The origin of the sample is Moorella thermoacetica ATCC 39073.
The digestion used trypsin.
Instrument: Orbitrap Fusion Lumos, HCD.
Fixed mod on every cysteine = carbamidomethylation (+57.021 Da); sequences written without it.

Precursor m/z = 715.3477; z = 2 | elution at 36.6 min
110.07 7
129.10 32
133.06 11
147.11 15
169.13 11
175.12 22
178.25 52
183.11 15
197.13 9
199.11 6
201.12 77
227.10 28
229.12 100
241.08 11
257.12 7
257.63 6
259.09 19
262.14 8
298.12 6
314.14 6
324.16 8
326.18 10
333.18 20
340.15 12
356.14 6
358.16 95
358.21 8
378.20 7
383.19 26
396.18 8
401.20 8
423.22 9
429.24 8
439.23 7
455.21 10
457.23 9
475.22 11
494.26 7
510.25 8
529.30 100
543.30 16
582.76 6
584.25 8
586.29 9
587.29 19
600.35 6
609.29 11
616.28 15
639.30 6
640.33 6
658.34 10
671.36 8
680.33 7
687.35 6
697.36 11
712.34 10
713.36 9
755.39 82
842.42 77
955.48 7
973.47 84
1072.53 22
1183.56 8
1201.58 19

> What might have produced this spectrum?
VEEVMSPEPVADK, 99%

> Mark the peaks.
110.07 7 none
129.10 32 y1-H2O+
133.06 11 none
147.11 15 y1+
169.13 11 PV-CO internal
175.12 22 none
178.25 52 none
183.11 15 none
197.13 9 PV internal
199.11 6 PE-CO internal
201.12 77 a2+
227.10 28 PE internal
229.12 100 b2+
241.08 11 EE-H2O internal
257.12 7 none
257.63 6 none
259.09 19 EE internal
262.14 8 y2+
298.12 6 none
314.14 6 SPE internal
324.16 8 PEP internal
326.18 10 none
333.18 20 y3+
340.15 12 b3-H2O+
356.14 6 none
358.16 95 b3+
358.21 8 none
378.20 7 y7++
383.19 26 PVAD internal
396.18 8 none
401.20 8 none
423.22 9 PEPV internal
429.24 8 a4+
439.23 7 none
455.21 10 none
457.23 9 b4+
475.22 11 none
494.26 7 PEPVA internal
510.25 8 none
529.30 100 y5+
543.30 16 none
582.76 6 none
584.25 8 none
586.29 9 none
587.29 19 none
600.35 6 none
609.29 11 PEPVAD internal
616.28 15 none
639.30 6 none
640.33 6 y6-H2O+
658.34 10 y6+
671.36 8 none
680.33 7 none
687.35 6 none
697.36 11 none
712.34 10 none
713.36 9 none
755.39 82 y7+
842.42 77 y8+
955.48 7 none
973.47 84 y9+
1072.53 22 y10+
1183.56 8 y11-H2O+
1201.58 19 y11+

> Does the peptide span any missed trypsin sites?
Zero missed sites.

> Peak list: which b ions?
b2, b3 and b4.

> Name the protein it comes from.
Transketolase subunit A (Moth_0236, Q2RLW8), residues 186 to 198; the same sequence is also encoded elsewhere (other genes: 3).

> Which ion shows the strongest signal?
Identity of m/z 229.12: b2+ - the first 2 residues (VE), charge 1+.